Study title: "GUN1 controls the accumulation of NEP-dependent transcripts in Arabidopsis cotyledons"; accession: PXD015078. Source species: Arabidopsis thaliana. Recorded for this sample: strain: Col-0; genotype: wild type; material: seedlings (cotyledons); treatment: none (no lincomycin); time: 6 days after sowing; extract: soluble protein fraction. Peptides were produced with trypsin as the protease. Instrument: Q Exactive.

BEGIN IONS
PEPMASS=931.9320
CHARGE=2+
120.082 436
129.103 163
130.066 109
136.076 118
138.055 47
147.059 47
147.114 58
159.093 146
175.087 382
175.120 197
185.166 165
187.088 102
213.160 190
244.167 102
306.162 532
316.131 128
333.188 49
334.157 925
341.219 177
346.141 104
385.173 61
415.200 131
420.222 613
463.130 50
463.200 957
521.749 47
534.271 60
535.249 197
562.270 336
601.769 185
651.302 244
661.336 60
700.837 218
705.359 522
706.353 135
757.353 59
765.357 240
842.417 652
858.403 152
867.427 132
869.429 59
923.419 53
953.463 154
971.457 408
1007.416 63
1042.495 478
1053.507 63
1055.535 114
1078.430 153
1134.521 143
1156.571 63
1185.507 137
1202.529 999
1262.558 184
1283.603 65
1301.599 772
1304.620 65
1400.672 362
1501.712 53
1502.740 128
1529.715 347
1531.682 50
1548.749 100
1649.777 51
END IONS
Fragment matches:
y1: 175.12
y3: 333.19
y4: 420.22
y5: 535.25
y7: 705.36
y8: 842.42
y9: 971.46
y10: 1042.50
y10++: 521.75
y11: 1202.53
y11++: 601.77
y12: 1301.60
y12++: 651.30
y13: 1400.67
y13++: 700.84
y14: 1529.72
y14++: 765.36
y15++: 858.40
b2: 334.16
b3: 463.20
b4: 562.27
b5: 661.34
y11-NH3: 1185.51
a2: 306.16
a4: 534.27
prec-NH3++: 923.42
internal WE: 316.13
internal WEV: 415.20
immonium F: 120.08
immonium W: 159.09
Sequence: FWEVVC(+57.02)AEHGIDSTGR [very strong]
Molecular formula: C81H119N23O26S
Explained intensity: 74%
Protein match: Tubulin beta-8 chain (TUBB8, P29516)
Protein's organism: Arabidopsis thaliana
Measured neutral mass: 1861.849 Da
Residues the ladder does not order: G10-I11, T14-G15